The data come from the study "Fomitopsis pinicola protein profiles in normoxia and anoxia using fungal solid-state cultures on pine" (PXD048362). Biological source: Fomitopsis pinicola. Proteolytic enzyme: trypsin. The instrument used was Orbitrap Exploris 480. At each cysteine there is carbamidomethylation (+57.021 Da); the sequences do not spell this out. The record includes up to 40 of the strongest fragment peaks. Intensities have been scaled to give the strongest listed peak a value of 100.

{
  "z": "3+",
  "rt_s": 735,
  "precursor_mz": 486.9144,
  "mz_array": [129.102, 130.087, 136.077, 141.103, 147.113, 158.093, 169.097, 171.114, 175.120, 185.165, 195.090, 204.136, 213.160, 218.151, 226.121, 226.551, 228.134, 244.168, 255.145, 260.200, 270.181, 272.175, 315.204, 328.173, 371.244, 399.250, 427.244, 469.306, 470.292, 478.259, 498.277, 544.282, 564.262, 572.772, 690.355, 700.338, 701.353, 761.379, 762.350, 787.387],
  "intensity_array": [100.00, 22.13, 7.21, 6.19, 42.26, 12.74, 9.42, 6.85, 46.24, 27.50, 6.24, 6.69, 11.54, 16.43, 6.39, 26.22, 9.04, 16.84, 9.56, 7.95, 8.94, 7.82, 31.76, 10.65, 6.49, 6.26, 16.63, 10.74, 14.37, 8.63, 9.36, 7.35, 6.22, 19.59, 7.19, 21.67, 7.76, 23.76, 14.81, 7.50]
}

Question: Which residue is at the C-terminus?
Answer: It is lysine (K).

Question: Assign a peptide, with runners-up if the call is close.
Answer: {"RGNVASDSKNDPAK": "99%"}

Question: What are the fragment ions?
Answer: 129.102 y1-H2O | 130.087 y1-NH3 | 147.113 y1 | 218.151 y2 | 315.204 y3 | 328.173 b3 | 399.250 a4 | 427.244 b4 | 498.277 b5 | 564.262 b11-NH3++ | 572.772 b11++ | 700.338 b7

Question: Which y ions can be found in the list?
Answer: y1, y2 and y3.

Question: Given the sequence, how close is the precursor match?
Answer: The deviation from the calculated m/z of 486.9147 is -0.6 ppm.